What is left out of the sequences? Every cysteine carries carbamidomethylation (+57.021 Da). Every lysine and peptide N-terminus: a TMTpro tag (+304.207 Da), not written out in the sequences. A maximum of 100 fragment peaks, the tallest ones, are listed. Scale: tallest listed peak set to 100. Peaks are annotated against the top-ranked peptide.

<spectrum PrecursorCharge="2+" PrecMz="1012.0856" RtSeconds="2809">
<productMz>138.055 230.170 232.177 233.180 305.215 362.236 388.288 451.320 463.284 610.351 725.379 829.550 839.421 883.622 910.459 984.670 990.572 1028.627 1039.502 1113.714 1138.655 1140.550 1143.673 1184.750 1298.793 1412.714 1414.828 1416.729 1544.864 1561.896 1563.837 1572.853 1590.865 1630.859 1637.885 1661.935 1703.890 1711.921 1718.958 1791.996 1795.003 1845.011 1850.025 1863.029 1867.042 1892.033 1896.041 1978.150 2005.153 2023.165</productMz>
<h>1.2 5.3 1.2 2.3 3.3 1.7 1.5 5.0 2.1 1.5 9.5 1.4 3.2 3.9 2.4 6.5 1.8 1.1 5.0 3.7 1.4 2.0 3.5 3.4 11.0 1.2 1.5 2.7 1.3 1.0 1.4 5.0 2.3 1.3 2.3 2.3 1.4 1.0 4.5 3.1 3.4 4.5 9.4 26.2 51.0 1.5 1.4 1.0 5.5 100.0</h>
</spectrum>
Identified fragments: precursor = 2023.165, y6 = 1298.793, b4 = 725.379, y3 = 984.670, y1 = 451.320, b7 = 1039.502, b9 = 1572.853, y2 = 883.622, y4 = 1113.714, y5 = 1184.750, tag ion = 305.215, b5 = 839.421, b6 = 910.459, y9 = 1661.935, b2 = 463.284, b8 = 1140.550, b1 = 362.236, b3 = 610.351, a9 = 1544.864
Rank 1: GTFDNAETKK (confidence 99%)
Mods: only the fixed ones | Formula: C71[13C]21H150N16[15N]6O27 | Error: -0.0 ppm | Share of listed intensity explained: 54% | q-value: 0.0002

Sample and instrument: Organism of origin: Rattus norvegicus. Sample conditions: material: hippocampus; time: young adult (8 weeks old at start); tmt mix: ethanol gavage and water gavage rats; fraction: 5. enzyme=trypsin. Run on Q Exactive HF.